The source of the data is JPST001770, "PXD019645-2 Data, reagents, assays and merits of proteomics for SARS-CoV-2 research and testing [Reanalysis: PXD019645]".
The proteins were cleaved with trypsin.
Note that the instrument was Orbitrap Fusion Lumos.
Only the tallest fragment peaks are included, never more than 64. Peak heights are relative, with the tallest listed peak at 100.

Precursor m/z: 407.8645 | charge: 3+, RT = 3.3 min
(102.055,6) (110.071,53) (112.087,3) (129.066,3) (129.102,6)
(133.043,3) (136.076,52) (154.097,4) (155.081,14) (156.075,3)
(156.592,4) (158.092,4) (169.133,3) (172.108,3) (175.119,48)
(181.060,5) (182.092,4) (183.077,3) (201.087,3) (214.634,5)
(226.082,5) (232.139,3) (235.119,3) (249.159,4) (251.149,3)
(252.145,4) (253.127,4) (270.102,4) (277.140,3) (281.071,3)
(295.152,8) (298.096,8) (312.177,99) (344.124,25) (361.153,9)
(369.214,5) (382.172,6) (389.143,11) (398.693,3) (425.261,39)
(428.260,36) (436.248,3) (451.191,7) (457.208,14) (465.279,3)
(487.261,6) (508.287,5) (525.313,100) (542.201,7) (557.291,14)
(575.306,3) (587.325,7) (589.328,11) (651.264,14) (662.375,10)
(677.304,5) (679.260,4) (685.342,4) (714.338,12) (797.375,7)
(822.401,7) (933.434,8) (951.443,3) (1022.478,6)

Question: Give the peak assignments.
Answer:
  175.119 y1
  232.139 y2
  428.260 y4
  214.634 y4²⁺
  525.313 y5
  662.375 y6
  822.401 y7
  951.443 y8
  1022.478 y9
  158.092 y1-NH3
  508.287 y5-NH3
  933.434 y8-H2O
  182.092 b2-H2O
  183.077 b2-NH3
  253.127 b3-H2O
  382.172 b4-H2O
  542.201 b5-H2O
  679.260 b6-H2O
  172.108 a2
  201.087 internal-AE
  235.119 internal-HP
  270.102 internal-C(+57.02)H-CO
  298.096 internal-C(+57.02)H
  102.055 immonium E
  110.071 immonium H
  112.087 immonium R-NH3
  133.043 immonium C(cam)

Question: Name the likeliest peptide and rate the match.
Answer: QAAEC(+57.02)HPPVGR
Confidence in the match: 99%

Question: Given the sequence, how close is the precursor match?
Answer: The calculated m/z equals 407.8646; accordingly, the error equals -0.3 ppm.

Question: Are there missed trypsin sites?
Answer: Count: 0.

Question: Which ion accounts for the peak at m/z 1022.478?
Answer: The peak at m/z 1022.478 is the ion y9, which here means the last 9 residues (AECHPPVGR), charge 1+.

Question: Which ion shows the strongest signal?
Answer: The ion at m/z 525.313 is y5, corresponding to the last 5 residues (PPVGR), charge 1+.